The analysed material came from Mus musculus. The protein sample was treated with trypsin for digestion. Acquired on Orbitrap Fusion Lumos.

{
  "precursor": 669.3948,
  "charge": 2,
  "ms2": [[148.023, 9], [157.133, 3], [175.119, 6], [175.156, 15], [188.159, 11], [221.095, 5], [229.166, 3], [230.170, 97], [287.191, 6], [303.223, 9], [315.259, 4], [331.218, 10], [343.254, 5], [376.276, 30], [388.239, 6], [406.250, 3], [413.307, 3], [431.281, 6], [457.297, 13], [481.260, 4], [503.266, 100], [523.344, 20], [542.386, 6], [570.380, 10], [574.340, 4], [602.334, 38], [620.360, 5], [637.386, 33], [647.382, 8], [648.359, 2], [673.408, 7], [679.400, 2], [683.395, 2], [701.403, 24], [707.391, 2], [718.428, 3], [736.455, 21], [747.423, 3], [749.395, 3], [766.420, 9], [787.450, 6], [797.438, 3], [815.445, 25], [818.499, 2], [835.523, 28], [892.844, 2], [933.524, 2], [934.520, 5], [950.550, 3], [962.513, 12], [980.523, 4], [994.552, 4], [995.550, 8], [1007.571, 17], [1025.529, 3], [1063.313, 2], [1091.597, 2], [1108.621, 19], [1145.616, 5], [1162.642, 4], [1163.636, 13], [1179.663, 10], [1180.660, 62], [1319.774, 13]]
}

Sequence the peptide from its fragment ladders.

The precursor appears at m/z 669.3948 with charge 2+; its neutral mass is 1336.775 Da.

From the C-terminus, the y series, with water plus one proton (19.018) as its origin:
y1 376.276: +357.258 = K(+229.16)
y2 523.344: +147.068 = F
y3 637.386: +114.042 = N
y4 736.455: +99.069 = V
y5 835.523: +99.068 = V
y6 950.550: +115.027 = D
y7 1007.571: +57.021 = G
Step from the last y ion to MH+: 330.21 = T with the terminal +229.16

b ladder (N-terminus first), start = proton (1.007):
b1 331.218: +330.211 = T with the terminal +229.16
b2 388.239: +57.021 = G
b3 503.266: +115.027 = D
b4 602.334: +99.068 = V
b5 701.403: +99.069 = V
b6 815.445: +114.042 = N
b7 962.513: +147.068 = F
Step from the last b ion to MH+ less water: 357.26 = K(+229.16)

The assignment is (+229.16)-TGDVVNFK(+229.16), and calculation gives its mass as 1336.776 Da.

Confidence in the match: 99%
Interpreted peaks: 376.276 = y1, 523.344 = y2, 637.386 = y3, 736.455 = y4, 835.523 = y5, 950.550 = y6, 1007.571 = y7, 331.218 = b1, 388.239 = b2, 503.266 = b3, 602.334 = b4, 701.403 = b5, 815.445 = b6, 962.513 = b7, 620.360 = y3-NH3, 818.499 = y5-NH3, 933.524 = y6-NH3, 683.395 = b5-H2O, 797.438 = b6-H2O, 303.223 = a1, 574.340 = a4, 673.408 = a5, 787.450 = a6, 934.520 = a7, 230.170 = tag ion